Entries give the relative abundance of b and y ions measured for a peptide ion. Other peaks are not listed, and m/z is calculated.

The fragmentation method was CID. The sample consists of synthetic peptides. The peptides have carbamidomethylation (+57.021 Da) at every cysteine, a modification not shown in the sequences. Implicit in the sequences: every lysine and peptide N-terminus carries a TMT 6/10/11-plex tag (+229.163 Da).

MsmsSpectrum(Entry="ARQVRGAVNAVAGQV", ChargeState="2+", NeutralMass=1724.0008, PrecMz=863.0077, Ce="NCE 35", peaks=[
    (457.308, 0.059, "b(2)"),
    (534.335, 0.059, "b(8)²⁺"),
    (585.367, 0.029, "b(3)"),
    (591.357, 0.118, "b(9)²⁺"),
    (626.875, 0.118, "b(10)²⁺"),
    (676.410, 0.147, "b(11)²⁺"),
    (684.435, 0.059, "b(4)"),
    (711.928, 0.147, "b(12)²⁺"),
    (712.908, 0.059, "y(14)²⁺"),
    (740.439, 0.353, "b(13)²⁺"),
    (804.468, 1.000, "b(14)²⁺"),
    (840.537, 0.265, "b(5)"),
    (1041.580, 0.059, "y(11)"),
    (1140.648, 0.059, "y(12)"),
    (1268.707, 0.088, "y(13)")
])

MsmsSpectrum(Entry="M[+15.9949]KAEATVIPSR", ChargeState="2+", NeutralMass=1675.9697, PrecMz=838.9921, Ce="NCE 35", peaks=[
    (359.204, 0.628, "y(3)"),
    (377.206, 0.114, "b(1)"),
    (472.288, 0.229, "y(4)"),
    (503.294, 0.057, "b(5)²⁺"),
    (571.356, 0.229, "y(5)"),
    (603.352, 0.229, "b(7)²⁺"),
    (650.893, 0.171, "y(10)²⁺"),
    (659.894, 0.457, "b(8)²⁺"),
    (672.404, 0.229, "y(6)"),
    (708.420, 0.200, "b(9)²⁺"),
    (734.464, 0.171, "b(2)"),
    (743.441, 1.000, "y(7)"),
    (751.936, 0.114, "b(10)²⁺"),
    (805.501, 0.143, "b(3)"),
    (872.484, 0.057, "y(8)"),
    (934.543, 0.543, "b(4)"),
    (943.521, 0.200, "y(9)"),
    (1005.580, 0.029, "b(5)"),
    (1106.628, 0.057, "b(6)"),
    (1205.696, 0.229, "b(7)"),
    (1300.779, 0.143, "y(10)"),
    (1318.781, 0.657, "b(8)"),
    (1502.865, 0.171, "b(10)")
])

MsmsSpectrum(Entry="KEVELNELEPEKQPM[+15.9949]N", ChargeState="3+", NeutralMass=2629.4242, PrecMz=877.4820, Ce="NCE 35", peaks=[
    (358.739, 0.010, "b(2)²⁺"),
    (377.149, 0.050, "y(3)"),
    (472.794, 0.030, "b(4)²⁺"),
    (529.337, 0.020, "b(5)²⁺"),
    (544.784, 0.110, "y(7)²⁺"),
    (586.358, 0.060, "b(6)²⁺"),
    (587.428, 0.010, "b(1)"),
    (650.879, 0.250, "b(7)²⁺"),
    (707.421, 0.270, "b(8)²⁺"),
    (771.943, 1.000, "b(9)²⁺"),
    (820.469, 0.020, "b(10)²⁺"),
    (862.465, 0.020, "y(5)"),
    (884.990, 0.010, "b(11)²⁺"),
    (944.582, 0.020, "b(4)"),
    (991.508, 0.010, "y(6)"),
    (1057.666, 0.010, "b(5)"),
    (1063.619, 0.140, "b(12)²⁺"),
    (1088.561, 0.260, "y(7)"),
    (1127.649, 0.440, "b(13)²⁺"),
    (1171.709, 0.010, "b(6)"),
    (1217.603, 0.050, "y(8)"),
    (1300.751, 0.020, "b(7)"),
    (1330.687, 0.010, "y(9)"),
    (1413.835, 0.020, "b(8)"),
    (1542.878, 0.080, "b(9)")
])

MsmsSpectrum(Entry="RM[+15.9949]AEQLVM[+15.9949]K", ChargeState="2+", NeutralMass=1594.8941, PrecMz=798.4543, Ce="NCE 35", peaks=[
    (367.197, 0.012, "b(4)²⁺"),
    (376.276, 0.235, "y(1)"),
    (386.271, 0.086, "b(1)"),
    (431.226, 0.025, "b(5)²⁺"),
    (487.768, 0.025, "b(6)²⁺"),
    (523.311, 0.161, "y(2)"),
    (537.302, 0.012, "b(7)²⁺"),
    (604.344, 0.025, "b(3)"),
    (605.822, 0.037, "y(8)²⁺"),
    (610.820, 0.062, "b(8)²⁺"),
    (622.380, 0.123, "y(3)"),
    (733.386, 1.000, "b(4)"),
    (735.464, 0.494, "y(4)"),
    (861.445, 0.037, "b(5)"),
    (863.522, 0.284, "y(5)"),
    (974.529, 0.074, "b(6)"),
    (1063.602, 0.062, "y(7)"),
    (1073.598, 0.123, "b(7)"),
    (1210.637, 0.086, "y(8)"),
    (1220.633, 0.074, "b(8)")
])

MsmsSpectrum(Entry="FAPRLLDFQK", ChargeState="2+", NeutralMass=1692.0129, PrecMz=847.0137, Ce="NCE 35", peaks=[
    (376.276, 0.150, "y(1)"),
    (377.239, 0.060, "b(1)"),
    (448.276, 0.060, "b(2)"),
    (504.334, 0.090, "y(2)"),
    (521.816, 0.040, "b(7)²⁺"),
    (574.853, 0.020, "y(7)²⁺"),
    (623.379, 0.050, "y(8)²⁺"),
    (651.403, 0.940, "y(3)"),
    (658.898, 0.110, "y(9)²⁺"),
    (701.430, 0.020, "b(4)"),
    (766.430, 0.050, "y(4)"),
    (814.514, 0.160, "b(5)"),
    (879.514, 0.030, "y(5)"),
    (927.598, 0.050, "b(6)"),
    (992.598, 0.020, "y(6)"),
    (1042.625, 1.000, "b(7)"),
    (1189.693, 0.020, "b(8)"),
    (1245.752, 0.050, "y(8)"),
    (1316.789, 0.030, "y(9)"),
    (1317.752, 0.110, "b(9)")
])

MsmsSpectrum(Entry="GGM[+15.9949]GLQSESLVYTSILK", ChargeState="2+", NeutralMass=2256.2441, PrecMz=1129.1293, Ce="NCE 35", peaks=[
    (376.276, 0.500, "y(1)"),
    (489.360, 0.500, "y(2)"),
    (602.444, 0.167, "y(3)"),
    (689.476, 0.333, "y(4)"),
    (789.413, 0.167, "b(6)"),
    (790.524, 0.333, "y(5)"),
    (953.587, 1.000, "y(6)"),
    (957.526, 0.167, "y(15)²⁺"),
    (1005.487, 0.333, "b(8)"),
    (1052.655, 0.333, "y(7)"),
    (1092.519, 0.333, "b(9)"),
    (1165.739, 0.333, "y(8)"),
    (1205.603, 0.167, "b(10)"),
    (1252.771, 0.333, "y(9)"),
    (1304.672, 0.333, "b(11)"),
    (1381.814, 0.333, "y(10)"),
    (1467.735, 0.167, "b(12)"),
    (1468.846, 0.667, "y(11)"),
    (1881.983, 0.333, "b(16)")
])

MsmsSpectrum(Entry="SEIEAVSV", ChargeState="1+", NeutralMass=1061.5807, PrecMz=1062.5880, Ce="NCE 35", peaks=[
    (446.245, 0.090, "b(2)"),
    (559.329, 0.090, "b(3)"),
    (688.371, 0.330, "b(4)"),
    (759.409, 0.630, "b(5)"),
    (858.477, 1.000, "b(6)"),
    (945.509, 0.290, "b(7)")
])

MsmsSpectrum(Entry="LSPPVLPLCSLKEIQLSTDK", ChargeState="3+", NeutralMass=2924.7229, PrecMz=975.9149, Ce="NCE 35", peaks=[
    (343.254, 0.120, "b(1)"),
    (376.276, 0.280, "y(1)"),
    (430.286, 0.230, "b(2)"),
    (491.303, 0.030, "y(2)"),
    (527.339, 0.010, "b(3)"),
    (592.350, 0.040, "y(3)"),
    (679.382, 0.150, "y(4)"),
    (723.460, 0.110, "b(5)"),
    (760.458, 0.040, "y(9)²⁺"),
    (792.466, 0.130, "y(5)"),
    (817.000, 0.030, "y(10)²⁺"),
    (836.544, 0.170, "b(6)"),
    (860.516, 0.040, "y(11)²⁺"),
    (882.547, 0.110, "b(12)²⁺"),
    (920.525, 0.100, "y(6)"),
    (933.597, 0.030, "b(7)"),
    (940.532, 0.060, "y(12)²⁺"),
    (947.068, 0.120, "b(13)²⁺"),
    (997.074, 0.010, "y(13)²⁺"),
    (1003.610, 0.070, "b(14)²⁺"),
    (1033.609, 0.110, "y(7)"),
    (1045.600, 0.560, "y(14)²⁺"),
    (1046.681, 0.120, "b(8)"),
    (1067.639, 0.100, "b(15)²⁺"),
    (1102.142, 0.190, "y(15)²⁺"),
    (1124.181, 0.190, "b(16)²⁺"),
    (1151.676, 0.040, "y(16)²⁺"),
    (1162.652, 0.100, "y(8)"),
    (1167.697, 0.050, "b(17)²⁺"),
    (1200.203, 0.190, "y(17)²⁺"),
    (1206.712, 0.010, "b(9)"),
    (1218.221, 0.010, "b(18)²⁺"),
    (1248.729, 1.000, "y(18)²⁺"),
    (1275.734, 0.610, "b(19)²⁺"),
    (1292.245, 0.500, "y(19)²⁺"),
    (1293.744, 0.210, "b(10)"),
    (1406.828, 0.020, "b(11)"),
    (1519.910, 0.030, "y(9)"),
    (1720.026, 0.010, "y(11)")
])

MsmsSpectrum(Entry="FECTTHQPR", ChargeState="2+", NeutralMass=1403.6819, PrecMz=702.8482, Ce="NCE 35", peaks=[
    (269.148, 0.340, "y(4)²⁺"),
    (272.172, 0.350, "y(2)"),
    (370.196, 0.030, "y(6)²⁺"),
    (377.239, 0.510, "b(1)"),
    (400.230, 0.390, "y(3)"),
    (450.211, 0.040, "y(7)²⁺"),
    (503.237, 0.190, "b(6)²⁺"),
    (506.281, 0.820, "b(2)"),
    (514.733, 0.030, "y(8)²⁺"),
    (537.289, 0.310, "y(4)"),
    (567.266, 1.000, "b(7)²⁺"),
    (615.792, 0.060, "b(8)²⁺"),
    (638.337, 0.310, "y(5)"),
    (666.312, 0.380, "b(3)"),
    (739.385, 0.350, "y(6)"),
    (767.360, 0.180, "b(4)"),
    (868.407, 0.490, "b(5)"),
    (899.415, 0.870, "y(7)"),
    (1005.466, 0.540, "b(6)"),
    (1028.458, 0.730, "y(8)"),
    (1133.525, 0.830, "b(7)"),
    (1230.578, 0.230, "b(8)")
])

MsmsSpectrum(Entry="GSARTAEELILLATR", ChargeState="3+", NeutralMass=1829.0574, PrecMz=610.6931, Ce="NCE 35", peaks=[
    (175.119, 0.030, "y(1)"),
    (230.648, 0.030, "y(4)²⁺"),
    (276.167, 0.030, "y(2)"),
    (287.192, 0.030, "b(1)"),
    (301.185, 0.080, "b(4)²⁺"),
    (347.204, 0.070, "y(3)"),
    (351.708, 0.030, "b(5)²⁺"),
    (374.224, 0.030, "b(2)"),
    (387.227, 0.050, "b(6)²⁺"),
    (445.261, 0.060, "b(3)"),
    (451.748, 0.330, "b(7)²⁺"),
    (460.288, 0.200, "y(4)"),
    (516.270, 0.530, "b(8)²⁺"),
    (572.812, 0.280, "b(9)²⁺"),
    (573.372, 0.540, "y(5)"),
    (615.359, 0.050, "y(11)²⁺"),
    (629.354, 0.460, "b(10)²⁺"),
    (685.896, 0.780, "b(11)²⁺"),
    (686.456, 1.000, "y(6)"),
    (728.928, 0.070, "y(13)²⁺"),
    (742.438, 0.660, "b(12)²⁺"),
    (772.444, 0.020, "y(14)²⁺"),
    (777.956, 0.430, "b(13)²⁺"),
    (799.540, 0.300, "y(7)"),
    (828.480, 0.200, "b(14)²⁺"),
    (902.489, 0.010, "b(7)"),
    (928.583, 0.240, "y(8)"),
    (1031.532, 0.020, "b(8)"),
    (1057.625, 0.050, "y(9)"),
    (1128.662, 0.060, "y(10)"),
    (1144.616, 0.030, "b(9)"),
    (1229.710, 0.060, "y(11)"),
    (1257.700, 0.030, "b(10)"),
    (1370.784, 0.020, "b(11)")
])